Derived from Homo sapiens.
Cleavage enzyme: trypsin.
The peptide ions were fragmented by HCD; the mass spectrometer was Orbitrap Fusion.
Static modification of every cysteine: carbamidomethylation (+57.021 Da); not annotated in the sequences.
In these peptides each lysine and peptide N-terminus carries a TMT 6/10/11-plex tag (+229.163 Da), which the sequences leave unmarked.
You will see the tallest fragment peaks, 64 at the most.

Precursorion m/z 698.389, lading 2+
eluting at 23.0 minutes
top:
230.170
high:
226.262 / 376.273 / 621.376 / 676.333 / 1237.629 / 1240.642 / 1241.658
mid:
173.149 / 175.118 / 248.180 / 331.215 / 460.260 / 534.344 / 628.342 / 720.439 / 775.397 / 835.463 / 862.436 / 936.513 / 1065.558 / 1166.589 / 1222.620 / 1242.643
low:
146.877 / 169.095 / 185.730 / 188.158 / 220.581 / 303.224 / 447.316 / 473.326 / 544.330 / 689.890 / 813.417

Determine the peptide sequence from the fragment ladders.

The neutral mass calculated from the precursor m/z 698.389 and charge 2+ is 1394.763 Da.

Stepping through the y ions from the C-terminus, beginning from water plus a proton (19.018):
y1 376.273: +357.255 = K(+229.16)
y2 447.316: +71.043 = A
y3 534.344: +87.028 = S
y4 621.376: +87.032 = S
y5 720.439: +99.063 = V
y6 835.463: +115.024 = D
y7 936.513: +101.050 = T
y8 1065.558: +129.045 = E
Gap from the last y ion to MH+: 330.21 = T with the terminal +229.16

b-ion series, N-terminus onward, starting at 1.007 (a proton):
b1 331.215: +330.208 = T with the terminal +229.16
b2 460.260: +129.045 = E
b4 676.333: +216.073 = a gap, perhaps D + T, or E + S
b5 775.397: +99.064 = V
b6 862.436: +87.039 = S
Last b -> MH+ - H2O (whole peptide): 515.32 = an open gap

The peptide TETDVSSAK is the match, with a theoretical mass of 1394.766 Da.

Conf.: high
Peaks accounted for: 230.17 = tag ion, 676.33 = b4, 376.27 = y1, 621.38 = y4, 720.44 = y5, 460.26 = b2, 331.22 = b1, 534.34 = y3, 1065.56 = y8, 775.40 = b5, 936.51 = y7, 835.46 = y6, 862.44 = b6, 689.89 = precursor-NH3(2+), 303.22 = a1, 447.32 = y2